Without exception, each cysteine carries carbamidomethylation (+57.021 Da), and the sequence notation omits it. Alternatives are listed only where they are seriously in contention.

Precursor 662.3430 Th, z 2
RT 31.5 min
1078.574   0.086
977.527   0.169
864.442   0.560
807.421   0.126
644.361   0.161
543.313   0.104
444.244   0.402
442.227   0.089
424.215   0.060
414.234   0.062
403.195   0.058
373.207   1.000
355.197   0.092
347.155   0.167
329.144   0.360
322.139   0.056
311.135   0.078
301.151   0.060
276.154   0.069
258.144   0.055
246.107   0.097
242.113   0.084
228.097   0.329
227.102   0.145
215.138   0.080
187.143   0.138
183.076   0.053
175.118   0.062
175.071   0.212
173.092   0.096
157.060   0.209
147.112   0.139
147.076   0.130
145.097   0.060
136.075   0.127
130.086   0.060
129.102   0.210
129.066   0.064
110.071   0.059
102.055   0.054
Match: KAYPEVFNMPK - 60%; or TASLEAMEMIVK as its M+1 isotope - 5%
Peak annotations under the best match: 102.055 -> E immonium, 129.102 -> y1-H2O, 130.086 -> y1-NH3, 136.075 -> Y immonium, 147.112 -> y1, 864.442 -> y7

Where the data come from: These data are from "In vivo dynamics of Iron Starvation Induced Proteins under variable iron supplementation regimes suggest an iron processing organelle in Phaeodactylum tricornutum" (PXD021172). Sample organism: Phaeodactylum tricornutum. Sample conditions: material: cells. The proteins underwent trypsin digestion. Data were collected on Q Exactive Plus.